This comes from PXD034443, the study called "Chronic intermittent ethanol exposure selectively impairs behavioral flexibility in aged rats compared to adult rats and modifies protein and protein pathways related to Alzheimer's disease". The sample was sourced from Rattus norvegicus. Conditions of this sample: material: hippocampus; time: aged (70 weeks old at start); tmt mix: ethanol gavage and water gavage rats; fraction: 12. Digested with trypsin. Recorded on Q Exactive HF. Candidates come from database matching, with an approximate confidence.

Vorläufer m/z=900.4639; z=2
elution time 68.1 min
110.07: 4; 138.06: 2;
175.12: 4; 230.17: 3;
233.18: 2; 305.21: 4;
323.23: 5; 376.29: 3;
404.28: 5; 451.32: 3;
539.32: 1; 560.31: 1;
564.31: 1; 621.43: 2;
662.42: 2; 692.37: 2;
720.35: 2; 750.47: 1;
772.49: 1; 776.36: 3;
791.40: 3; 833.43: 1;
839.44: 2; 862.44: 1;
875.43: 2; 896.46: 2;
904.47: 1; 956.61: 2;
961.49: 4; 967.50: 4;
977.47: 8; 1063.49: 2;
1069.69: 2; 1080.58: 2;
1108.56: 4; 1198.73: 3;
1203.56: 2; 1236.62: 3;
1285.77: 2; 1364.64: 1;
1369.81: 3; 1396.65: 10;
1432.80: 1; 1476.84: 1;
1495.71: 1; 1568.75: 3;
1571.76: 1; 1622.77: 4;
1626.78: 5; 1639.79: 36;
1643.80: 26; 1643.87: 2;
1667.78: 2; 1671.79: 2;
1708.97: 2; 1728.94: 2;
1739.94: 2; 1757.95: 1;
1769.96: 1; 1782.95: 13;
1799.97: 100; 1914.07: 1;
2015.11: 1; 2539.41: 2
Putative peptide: (+304.21)-VC(+57.02)QFGALC(+57.02)SLQGR - 99%
Mods: a TMTpro tag on the N-terminus, carbamidomethylation on C2 and carbamidomethylation on C8
Mass error: -0.6 ppm
Source protein: Sacsin (Sacs, D4A1D3)
Residues: 3999-4011
Species: Rattus norvegicus
Measured neutral mass: 1798.913 Da
Order not shown by the fragments: S9-G12
Peak assignments:
- 175.12: y1
- 560.31: y5
- 720.35: y6
- 833.43: y7
- 904.47: y8
- 961.49: y9
- 1108.56: y10
- 1236.62: y11
- 1396.65: y12
- 404.28: b1
- 564.31: b2
- 692.37: b3
- 839.44: b4
- 896.46: b5
- 967.50: b6
- 1080.58: b7
- 376.29: a1
- 305.21: whole tag